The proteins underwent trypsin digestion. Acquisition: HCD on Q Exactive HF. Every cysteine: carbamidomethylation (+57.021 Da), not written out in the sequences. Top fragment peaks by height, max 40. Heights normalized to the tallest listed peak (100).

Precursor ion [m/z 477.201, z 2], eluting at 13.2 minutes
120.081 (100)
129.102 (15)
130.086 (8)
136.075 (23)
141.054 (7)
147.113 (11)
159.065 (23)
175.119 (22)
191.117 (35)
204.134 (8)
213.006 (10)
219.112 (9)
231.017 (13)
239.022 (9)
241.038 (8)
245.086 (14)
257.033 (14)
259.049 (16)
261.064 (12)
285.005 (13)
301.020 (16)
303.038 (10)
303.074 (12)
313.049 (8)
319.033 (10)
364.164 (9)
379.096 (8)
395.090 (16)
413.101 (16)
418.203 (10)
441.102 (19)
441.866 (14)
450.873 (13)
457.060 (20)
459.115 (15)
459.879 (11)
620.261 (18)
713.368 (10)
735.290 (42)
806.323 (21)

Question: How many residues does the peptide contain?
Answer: Peptide length = 8 residues.

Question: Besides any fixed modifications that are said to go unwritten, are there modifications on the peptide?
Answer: Nope.

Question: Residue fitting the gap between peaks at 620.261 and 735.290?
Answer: Subtraction gives 115.029, which matches the residue mass of aspartate (D) (115.027).

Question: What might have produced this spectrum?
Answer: FADSDQDR [0.99]

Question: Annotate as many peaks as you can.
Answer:
- 175.119: y(1)
- 418.203: y(3)
- 620.261: y(5)
- 735.290: y(6)
- 806.323: y(7)
- 219.112: b(2)
- 191.117: a(2)
- 120.081: imm. F